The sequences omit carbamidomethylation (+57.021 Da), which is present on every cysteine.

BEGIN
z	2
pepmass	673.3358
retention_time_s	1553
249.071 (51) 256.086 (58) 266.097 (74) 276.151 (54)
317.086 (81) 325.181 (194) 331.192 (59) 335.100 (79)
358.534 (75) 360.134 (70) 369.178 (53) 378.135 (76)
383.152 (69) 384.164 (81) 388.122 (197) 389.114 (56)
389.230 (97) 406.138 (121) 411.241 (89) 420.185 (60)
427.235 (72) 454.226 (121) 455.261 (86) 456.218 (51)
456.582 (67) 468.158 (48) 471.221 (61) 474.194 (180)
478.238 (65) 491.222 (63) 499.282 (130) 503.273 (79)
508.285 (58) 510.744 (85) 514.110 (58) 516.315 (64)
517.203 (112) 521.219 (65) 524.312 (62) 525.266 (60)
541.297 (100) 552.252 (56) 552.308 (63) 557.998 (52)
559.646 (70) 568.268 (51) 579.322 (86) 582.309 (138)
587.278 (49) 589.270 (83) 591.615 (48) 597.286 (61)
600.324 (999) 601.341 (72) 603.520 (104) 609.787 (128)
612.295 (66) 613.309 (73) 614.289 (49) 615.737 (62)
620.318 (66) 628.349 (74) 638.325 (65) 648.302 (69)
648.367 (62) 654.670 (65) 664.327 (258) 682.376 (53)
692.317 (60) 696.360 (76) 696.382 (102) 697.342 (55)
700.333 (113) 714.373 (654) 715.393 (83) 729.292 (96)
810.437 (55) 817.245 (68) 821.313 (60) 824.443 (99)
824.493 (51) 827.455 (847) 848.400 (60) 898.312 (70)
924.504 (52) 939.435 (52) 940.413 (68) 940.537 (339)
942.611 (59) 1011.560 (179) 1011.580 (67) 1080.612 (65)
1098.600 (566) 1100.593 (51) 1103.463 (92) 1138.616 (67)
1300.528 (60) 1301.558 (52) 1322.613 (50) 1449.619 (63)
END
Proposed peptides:
- SCSALLNPNLEK - 99%
Mods: only the fixed ones; Elemental formula: C56H96N16O20S; Precursor mass error: -10.2 ppm; Peptide ends: one end was not made by the enzyme
Peaks accounted for:
276.151	y2
389.230	y3
503.273	y4
600.324	y5
714.373	y6
827.455	y7
940.537	y8
1011.580	y9
1098.600	y10
335.100	b3
406.138	b4
582.309	y5-H2O
696.360	y6-H2O
697.342	y6-NH3
810.437	y7-NH3
1080.612	y10-H2O
541.297	y10-NH3(2+)
317.086	b3-H2O
388.122	b4-H2O
614.289	b6-H2O
939.435	b9-H2O
940.413	b9-NH3
664.327	prec-H2O(2+)
454.226	int(PNLE)

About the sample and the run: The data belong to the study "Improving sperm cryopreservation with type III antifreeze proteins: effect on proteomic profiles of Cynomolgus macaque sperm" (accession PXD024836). Recorded for this sample: organism: Macaca fascicularis; material: sperm. Enzymatic digestion was performed using trypsin. Instrument = timsTOF Pro.